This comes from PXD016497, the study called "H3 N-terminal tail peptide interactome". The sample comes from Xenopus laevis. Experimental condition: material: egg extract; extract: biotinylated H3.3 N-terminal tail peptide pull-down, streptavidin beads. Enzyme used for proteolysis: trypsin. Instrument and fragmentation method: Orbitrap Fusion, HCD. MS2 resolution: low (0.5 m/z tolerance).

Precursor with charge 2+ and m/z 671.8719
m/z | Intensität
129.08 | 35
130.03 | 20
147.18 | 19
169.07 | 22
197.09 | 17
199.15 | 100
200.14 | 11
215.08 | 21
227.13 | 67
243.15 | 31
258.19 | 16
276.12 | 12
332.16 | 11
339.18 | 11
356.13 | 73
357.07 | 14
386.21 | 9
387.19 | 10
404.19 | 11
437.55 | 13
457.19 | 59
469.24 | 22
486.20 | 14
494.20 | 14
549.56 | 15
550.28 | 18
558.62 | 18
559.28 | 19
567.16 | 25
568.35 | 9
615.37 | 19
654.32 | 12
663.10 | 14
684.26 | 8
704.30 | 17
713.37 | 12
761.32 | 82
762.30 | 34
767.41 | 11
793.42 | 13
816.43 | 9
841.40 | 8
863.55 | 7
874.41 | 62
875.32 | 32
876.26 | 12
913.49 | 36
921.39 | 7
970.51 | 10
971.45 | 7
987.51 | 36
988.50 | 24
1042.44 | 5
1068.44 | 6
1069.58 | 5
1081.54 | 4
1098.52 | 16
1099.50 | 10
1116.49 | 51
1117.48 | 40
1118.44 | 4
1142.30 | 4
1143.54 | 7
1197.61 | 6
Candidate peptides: {"LLELLGHYQEK": "confident"}
Matched intensity: 67%; Backbone bonds with an ion: 10 of 10; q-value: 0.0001; Observed mass: 1341.729 Da
Explained peaks: 147.18 -> y1 | 276.12 -> y2 | 404.19 -> y3 | 567.16 -> y4 | 704.30 -> y5 | 761.32 -> y6 | 874.41 -> y7 | 987.51 -> y8 | 494.20 -> y8^2 | 1116.49 -> y9 | 559.28 -> y9^2 | 615.37 -> y10^2 | 227.13 -> b2 | 356.13 -> b3 | 469.24 -> b4 | 129.08 -> y1-H2O | 258.19 -> y2-H2O | 386.21 -> y3-H2O | 387.19 -> y3-NH3 | 970.51 -> y8-NH3 | 1098.52 -> y9-H2O | 339.18 -> b3-NH3 | 921.39 -> b8-H2O | 199.15 -> a2 | 663.10 -> precursor-H2O^2 | 357.07 -> b3 iso1 | 568.35 -> y4 iso1 | 762.30 -> y6 iso1 | 875.32 -> y7 iso1 | 971.45 -> y8-NH3 iso1 | 988.50 -> y8 iso1 | 1117.48 -> y9 iso1